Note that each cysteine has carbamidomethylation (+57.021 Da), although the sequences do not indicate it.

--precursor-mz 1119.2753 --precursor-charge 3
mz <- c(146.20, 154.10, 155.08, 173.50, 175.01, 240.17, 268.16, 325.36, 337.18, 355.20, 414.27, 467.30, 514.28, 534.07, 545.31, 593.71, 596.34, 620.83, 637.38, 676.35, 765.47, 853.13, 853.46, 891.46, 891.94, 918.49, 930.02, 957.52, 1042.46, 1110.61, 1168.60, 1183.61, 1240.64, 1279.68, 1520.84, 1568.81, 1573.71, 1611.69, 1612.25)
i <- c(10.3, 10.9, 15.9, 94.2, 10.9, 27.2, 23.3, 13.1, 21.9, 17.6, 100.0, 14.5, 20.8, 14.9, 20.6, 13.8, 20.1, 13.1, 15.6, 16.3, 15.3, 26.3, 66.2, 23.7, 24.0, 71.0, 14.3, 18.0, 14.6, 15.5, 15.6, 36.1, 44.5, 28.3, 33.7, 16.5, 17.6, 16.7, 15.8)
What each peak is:
- 155.08: internal GP
- 268.16: internal LPG
- 337.18: y6 2+
- 355.20: internal PGIS
- 414.27: y4
- 545.31: y5
- 596.34: internal PGISIQ
- 620.83: y12 2+
- 676.35: y13-NH3 2+
- 918.49: y18 2+
- 957.52: y9
- 1183.61: y11
- 1240.64: y12
- 1279.68: b15
- 1520.84: b18
- 1568.81: y15
Peptide: GSLGAAGELKGPAIGGALPGISIQGPEGNLQMPGIK (90%)
Share of listed intensity explained: 49%
Cleavages seen: 9 of 35
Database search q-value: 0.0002
Precursor neutral mass: 3354.804 Da
Residues the ladder does not order: G1-G15, G16-L18, P19-I21, S22-Q24, P26-E27, G28-L30, P33-K36

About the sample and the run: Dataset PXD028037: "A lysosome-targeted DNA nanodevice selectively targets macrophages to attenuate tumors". Sample from Mus musculus. Peptides were produced with trypsin as the protease. Mass spectrometer: Orbitrap Fusion Lumos. Fragmentation method: HCD.